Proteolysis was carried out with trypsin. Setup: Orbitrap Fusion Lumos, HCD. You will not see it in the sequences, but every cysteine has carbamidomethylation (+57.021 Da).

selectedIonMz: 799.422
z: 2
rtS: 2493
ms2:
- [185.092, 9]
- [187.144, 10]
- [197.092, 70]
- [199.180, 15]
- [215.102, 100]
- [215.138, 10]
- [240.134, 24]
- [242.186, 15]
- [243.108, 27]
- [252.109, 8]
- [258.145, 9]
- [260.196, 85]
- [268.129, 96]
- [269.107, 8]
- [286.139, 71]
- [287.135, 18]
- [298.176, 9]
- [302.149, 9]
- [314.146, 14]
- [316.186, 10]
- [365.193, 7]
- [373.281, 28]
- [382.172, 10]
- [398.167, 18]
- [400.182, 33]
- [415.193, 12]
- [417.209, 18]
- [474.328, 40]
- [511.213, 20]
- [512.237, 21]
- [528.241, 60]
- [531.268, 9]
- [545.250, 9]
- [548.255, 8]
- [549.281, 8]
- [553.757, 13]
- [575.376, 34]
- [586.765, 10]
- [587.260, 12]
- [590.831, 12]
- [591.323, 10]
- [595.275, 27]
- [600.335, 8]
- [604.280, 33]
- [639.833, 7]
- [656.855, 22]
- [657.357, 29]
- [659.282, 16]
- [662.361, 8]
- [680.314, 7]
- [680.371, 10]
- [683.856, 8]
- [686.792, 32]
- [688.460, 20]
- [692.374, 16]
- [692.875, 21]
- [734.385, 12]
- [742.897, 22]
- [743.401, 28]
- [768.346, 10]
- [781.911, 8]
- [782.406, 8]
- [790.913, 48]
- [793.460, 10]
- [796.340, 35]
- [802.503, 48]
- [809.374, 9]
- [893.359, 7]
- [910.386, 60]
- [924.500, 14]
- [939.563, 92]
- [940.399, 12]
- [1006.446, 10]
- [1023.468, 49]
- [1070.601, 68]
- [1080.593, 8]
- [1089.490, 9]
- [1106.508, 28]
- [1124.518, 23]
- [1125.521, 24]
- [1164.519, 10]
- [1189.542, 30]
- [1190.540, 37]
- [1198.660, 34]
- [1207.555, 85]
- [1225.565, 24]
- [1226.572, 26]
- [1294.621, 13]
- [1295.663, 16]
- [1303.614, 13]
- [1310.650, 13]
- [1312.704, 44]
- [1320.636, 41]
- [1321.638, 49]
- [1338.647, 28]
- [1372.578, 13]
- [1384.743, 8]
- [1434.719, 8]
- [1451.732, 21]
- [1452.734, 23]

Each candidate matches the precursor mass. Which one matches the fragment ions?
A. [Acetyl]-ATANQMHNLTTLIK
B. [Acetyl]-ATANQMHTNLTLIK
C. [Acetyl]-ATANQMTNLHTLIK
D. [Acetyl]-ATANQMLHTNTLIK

Chosen: A ([Acetyl]-ATANQMHNLTTLIK). Matching the b and y ions to the spectrum gives 26 for A, 21 for B, 19 for C and 19 for D.

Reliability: 0.99
Annotation:
- 187.14: internal LT-CO
- 197.09: b2-H2O
- 215.10: b2
- 215.14: internal LT
- 242.19: y2-H2O
- 243.11: internal NQ
- 252.11: internal HN
- 258.15: a3
- 260.20: y2
- 268.13: b3-H2O
- 269.11: internal MH
- 286.14: b3
- 287.14: internal TAN
- 298.18: internal LTT-H2O
- 314.15: internal ANQ
- 316.19: internal LTT
- 365.19: internal HNL
- 373.28: y3
- 382.17: b4-H2O
- 400.18: b4
- 415.19: internal TANQ
- 474.33: y4
- 511.21: b5-NH3
- 512.24: b9++
- 528.24: b5
- 553.76: b10-H2O++
- 575.38: y5
- 590.83: y10-H2O++
- 591.32: y10-NH3++
- 604.28: b11-H2O++
- 656.86: y11++
- 657.36: y11++ isotope
- 659.28: b6
- 683.86: y12-NH3++
- 688.46: y6
- 692.37: y12++
- 692.88: y12++ isotope
- 734.39: y13-NH3++
- 742.90: y13++
- 743.40: y13++ isotope
- 768.35: a7
- 790.91: p-NH3++
- 796.34: b7
- 802.50: y7
- 893.36: b8-NH3
- 910.39: b8
- 939.56: y8
- 1006.45: b9-NH3
- 1023.47: b9
- 1070.60: y9
- 1106.51: b10-H2O
- 1124.52: b10
- 1125.52: b10 isotope
- 1198.66: y10
- 1207.56: b11-H2O
- 1225.57: b11
- 1226.57: b11 isotope
- 1310.65: a12
- 1312.70: y11
- 1320.64: b12-H2O
- 1321.64: b12-H2O isotope
- 1338.65: b12
- 1451.73: b13
- 1452.73: b13 isotope